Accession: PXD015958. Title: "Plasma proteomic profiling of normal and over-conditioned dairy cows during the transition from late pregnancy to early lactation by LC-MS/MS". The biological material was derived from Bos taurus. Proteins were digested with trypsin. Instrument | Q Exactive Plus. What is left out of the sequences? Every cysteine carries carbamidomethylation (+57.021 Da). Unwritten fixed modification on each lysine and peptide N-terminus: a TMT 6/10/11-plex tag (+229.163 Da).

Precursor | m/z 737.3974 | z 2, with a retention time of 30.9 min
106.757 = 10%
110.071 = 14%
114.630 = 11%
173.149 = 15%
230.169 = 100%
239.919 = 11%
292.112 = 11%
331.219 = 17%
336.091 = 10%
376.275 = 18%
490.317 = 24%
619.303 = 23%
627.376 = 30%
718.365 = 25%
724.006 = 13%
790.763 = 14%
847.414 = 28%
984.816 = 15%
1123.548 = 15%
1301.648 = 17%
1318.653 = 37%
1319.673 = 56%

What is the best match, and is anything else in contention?
TCQVEHNK - 99%

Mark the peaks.
110.07 imm. H, 230.17 cleaved tag, 331.22 b1, 376.28 y1, 490.32 y2, 619.30 b3, 627.38 y3, 718.37 b4, 847.41 b5

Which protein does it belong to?
Ig-like domain-containing protein (G5E5T5), residues 252 to 259 (shared; other genes: 3).

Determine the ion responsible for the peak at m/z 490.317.
Ion y2 is the peak at m/z 490.317: the last 2 residues (NK), charge 1+.

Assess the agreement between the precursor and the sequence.
Calc. m/z 737.3978, error -0.6 ppm.